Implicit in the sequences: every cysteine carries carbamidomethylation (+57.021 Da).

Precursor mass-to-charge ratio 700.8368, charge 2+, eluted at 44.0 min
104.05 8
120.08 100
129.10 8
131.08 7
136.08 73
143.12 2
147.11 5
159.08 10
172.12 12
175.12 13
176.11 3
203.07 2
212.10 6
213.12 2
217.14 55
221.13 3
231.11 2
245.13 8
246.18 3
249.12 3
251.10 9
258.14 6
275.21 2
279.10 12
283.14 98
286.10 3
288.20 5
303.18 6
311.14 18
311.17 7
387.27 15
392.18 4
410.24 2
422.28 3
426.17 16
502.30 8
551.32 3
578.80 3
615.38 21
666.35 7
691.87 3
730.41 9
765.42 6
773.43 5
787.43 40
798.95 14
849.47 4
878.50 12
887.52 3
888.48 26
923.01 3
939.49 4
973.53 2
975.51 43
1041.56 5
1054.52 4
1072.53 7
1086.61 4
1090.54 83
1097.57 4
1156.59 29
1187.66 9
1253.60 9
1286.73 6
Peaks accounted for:
175.12  y1
288.20  y2
387.27  y3
502.30  y4
615.38  y5
730.41  y6
787.43  y7
888.48  y8
975.51  y9
1090.54  y10
1253.60  y11
311.14  b2
426.17  b3
1072.53  y10-H2O
283.14  a2
131.08  TG-CO internal
159.08  TG internal
203.07  DS internal
251.10  YD-CO internal
279.10  YD internal
120.08  immonium F
136.08  immonium Y
Suggested sequence: FYDSTGDIDVLR (prob. 0.99)
Modifications: none
Elemental formula: C62H93N15O22
Protein: SnoaL-like domain-containing protein (GPY51_04525, A0A6L9JN76)
Protein's organism: Photorhabdus laumondii
Observed mass: 1399.659 Da
Likely interfering peptide: MINYLVDEFKK (2+), giving y1 147.11, b2 245.13, y2 275.21, y3 422.28, y4 551.32, y5 666.35, y6 765.42, y7 878.50, y8 1041.56

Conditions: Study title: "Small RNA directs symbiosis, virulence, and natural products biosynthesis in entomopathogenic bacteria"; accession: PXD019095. The sample is from Photorhabdus laumondii. Digestion protease: trypsin. The mass spectrometer was Q Exactive.